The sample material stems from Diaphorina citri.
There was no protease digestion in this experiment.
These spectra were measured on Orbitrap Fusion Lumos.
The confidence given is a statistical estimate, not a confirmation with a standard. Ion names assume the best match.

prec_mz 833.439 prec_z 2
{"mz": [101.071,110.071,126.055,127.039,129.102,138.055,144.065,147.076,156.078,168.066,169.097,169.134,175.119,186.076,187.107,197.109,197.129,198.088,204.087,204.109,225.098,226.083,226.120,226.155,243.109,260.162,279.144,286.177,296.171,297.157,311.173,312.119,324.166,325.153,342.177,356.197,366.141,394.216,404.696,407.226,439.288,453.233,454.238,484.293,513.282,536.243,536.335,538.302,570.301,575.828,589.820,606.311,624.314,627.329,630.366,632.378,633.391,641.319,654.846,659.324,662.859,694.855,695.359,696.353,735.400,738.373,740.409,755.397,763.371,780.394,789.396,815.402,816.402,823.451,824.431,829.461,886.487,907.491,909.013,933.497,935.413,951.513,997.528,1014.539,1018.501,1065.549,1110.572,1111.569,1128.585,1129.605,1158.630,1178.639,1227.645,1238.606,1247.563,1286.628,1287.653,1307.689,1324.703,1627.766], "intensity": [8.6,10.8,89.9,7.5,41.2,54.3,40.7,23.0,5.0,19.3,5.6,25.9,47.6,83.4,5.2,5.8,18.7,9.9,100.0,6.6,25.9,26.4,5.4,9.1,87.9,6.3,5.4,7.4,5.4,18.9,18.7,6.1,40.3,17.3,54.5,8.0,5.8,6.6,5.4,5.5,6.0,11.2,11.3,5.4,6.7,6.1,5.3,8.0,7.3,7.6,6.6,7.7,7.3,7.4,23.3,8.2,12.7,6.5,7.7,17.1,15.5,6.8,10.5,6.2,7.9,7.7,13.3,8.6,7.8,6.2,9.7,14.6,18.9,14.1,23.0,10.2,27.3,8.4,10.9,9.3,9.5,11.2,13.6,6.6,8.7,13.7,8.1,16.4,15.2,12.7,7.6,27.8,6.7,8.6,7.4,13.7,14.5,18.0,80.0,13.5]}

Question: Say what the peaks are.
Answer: y1 147.076 | y2 260.162 | y5 630.366 | y8 829.461 | y9 886.487 | y10 1014.539 | y11 1128.585 | y12 1227.645 | y13 1324.703 | y13²⁺ 662.859 | b2 243.109 | b3 342.177 | b5 538.302 | b7 780.394 | y3-H2O 356.197 | y7-NH3 755.397 | y10-NH3 997.528 | y11-NH3 1111.569 | y13-NH3 1307.689 | b2-H2O 225.098 | b2-NH3 226.083 | b3-H2O 324.166 | b3-NH3 325.153 | b7-NH3 763.371 | b11-H2O 1018.501 | b14-H2O²⁺ 694.855 | b14-NH3²⁺ 695.359 | a1 101.071 | precursor-H2O²⁺ 824.431 | internal-NVP 311.173 | internal-KQNI 484.293

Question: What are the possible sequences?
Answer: QNVPVNQGGAAKQNIQ (98%)

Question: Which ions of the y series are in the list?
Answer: y1, y2, y5, y8, y9, y10, y11, y12 and y13.

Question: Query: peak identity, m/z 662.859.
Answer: Ion: y13²⁺. m/z: 662.859. Corresponds to the last 13 residues (PVNQGGAAKQNIQ), charge 2+.